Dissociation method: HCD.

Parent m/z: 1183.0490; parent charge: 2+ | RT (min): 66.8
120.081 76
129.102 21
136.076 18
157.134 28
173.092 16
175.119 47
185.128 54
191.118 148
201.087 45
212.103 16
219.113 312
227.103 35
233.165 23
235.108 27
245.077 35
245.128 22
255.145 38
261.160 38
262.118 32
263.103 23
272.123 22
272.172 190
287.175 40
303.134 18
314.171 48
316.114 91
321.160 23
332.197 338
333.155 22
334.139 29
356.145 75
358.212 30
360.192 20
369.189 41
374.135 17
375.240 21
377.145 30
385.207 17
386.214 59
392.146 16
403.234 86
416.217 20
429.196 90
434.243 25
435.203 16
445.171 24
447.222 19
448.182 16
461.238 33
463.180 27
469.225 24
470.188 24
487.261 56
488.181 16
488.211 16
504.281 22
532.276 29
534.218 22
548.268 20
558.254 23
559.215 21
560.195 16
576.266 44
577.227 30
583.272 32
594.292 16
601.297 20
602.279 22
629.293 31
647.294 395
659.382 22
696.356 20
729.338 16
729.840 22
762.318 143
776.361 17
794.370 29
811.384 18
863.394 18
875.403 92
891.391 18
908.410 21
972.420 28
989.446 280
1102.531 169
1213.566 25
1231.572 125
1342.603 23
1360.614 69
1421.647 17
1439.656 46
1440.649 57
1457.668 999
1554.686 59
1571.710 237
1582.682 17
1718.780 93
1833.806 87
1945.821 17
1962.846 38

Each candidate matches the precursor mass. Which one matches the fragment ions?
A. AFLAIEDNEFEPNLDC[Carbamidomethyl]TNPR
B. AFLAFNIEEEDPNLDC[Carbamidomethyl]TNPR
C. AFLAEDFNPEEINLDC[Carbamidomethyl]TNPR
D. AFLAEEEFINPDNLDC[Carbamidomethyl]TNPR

Selected: C, AFLAEDFNPEEINLDC[Carbamidomethyl]TNPR. Matched ions (b and y): 13 for A, 14 for B, 22 for C and 15 for D.

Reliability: confident
Fragment assignments: y1 = 175.119 | y2 = 272.172 | y3 = 386.214 | y4 = 487.261 | y6 = 762.318 | y7 = 875.403 | y8 = 989.446 | y9 = 1102.531 | y10 = 1231.572 | y11 = 1360.614 | y12 = 1457.668 | y12++ = 729.338 | y13 = 1571.710 | y15 = 1833.806 | y16 = 1962.846 | b2 = 219.113 | b3 = 332.197 | b4 = 403.234 | b5 = 532.276 | b7 = 794.370 | b8 = 908.410 | b15 = 1718.780 | y2-NH3 = 255.145 | y3-NH3 = 369.189 | y8-NH3 = 972.420 | y10-H2O = 1213.566 | y11-H2O = 1342.603 | y12-H2O = 1439.656 | y12-NH3 = 1440.649 | y13-NH3 = 1554.686 | y16-NH3 = 1945.821 | b6-H2O = 629.293 | b7-H2O = 776.361 | b8-NH3 = 891.391 | a2 = 191.118 | a4 = 375.240 | a5 = 504.281 | internal-LA-CO = 157.134 | internal-AE-CO = 173.092 | internal-LA = 185.128 | internal-AE = 201.087 | internal-NP = 212.103 | internal-PE = 227.103 | internal-FL-CO = 233.165 | internal-DF-CO = 235.108 | internal-ED = 245.077 | internal-FL = 261.160 | internal-FN = 262.118 | internal-DF = 263.103 | internal-LAE = 314.171 | internal-AED = 316.114 | internal-PEE = 356.145 | internal-EDF-H2O = 374.135 | internal-DFN = 377.145 | internal-EDF = 392.146 | internal-LAED = 429.196 | internal-FLAE = 461.238 | internal-AEDF = 463.180 | internal-PEEI = 469.225 | internal-NPEE = 470.188 | internal-FNPE = 488.211 | internal-PEEIN = 583.272 | internal-PEEINL = 696.356 | immonium F = 120.081 | y12++ M+1 = 729.840